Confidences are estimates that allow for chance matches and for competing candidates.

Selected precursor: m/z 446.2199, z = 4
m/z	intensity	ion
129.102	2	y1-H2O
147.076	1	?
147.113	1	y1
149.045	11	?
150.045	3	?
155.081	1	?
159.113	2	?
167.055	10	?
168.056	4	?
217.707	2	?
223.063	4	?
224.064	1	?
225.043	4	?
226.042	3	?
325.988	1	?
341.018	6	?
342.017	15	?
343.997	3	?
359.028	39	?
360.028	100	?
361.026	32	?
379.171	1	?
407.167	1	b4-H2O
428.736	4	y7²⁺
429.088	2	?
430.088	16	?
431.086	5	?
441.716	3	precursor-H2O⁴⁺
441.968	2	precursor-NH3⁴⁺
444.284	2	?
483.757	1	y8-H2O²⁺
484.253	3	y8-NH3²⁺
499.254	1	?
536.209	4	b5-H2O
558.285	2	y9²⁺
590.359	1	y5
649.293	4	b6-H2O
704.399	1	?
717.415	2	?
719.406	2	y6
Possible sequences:
  EASHELMQHELRSSK [probable, 90%]
Molecular formula: C73H120N24O26S
Error: -1.2 ppm
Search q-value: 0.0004
Taxon: Mus musculus
Order not fixed by the main ion series: E1-L6, M7-Q8, L11-S14

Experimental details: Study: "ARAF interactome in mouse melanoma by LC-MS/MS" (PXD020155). organism=Mus musculus. Experimental condition: strain: NRAS-mutated mouse melanoma cells; material: cultured melanoma cells; medium: HAM F-12 with 10% fetal bovine serum; extract: anti-ARAF immunoprecipitation, on-bead tryptic digest. Protease used: trypsin. The measurements used Q Exactive HF-X as the mass spectrometer and HCD for fragmentation.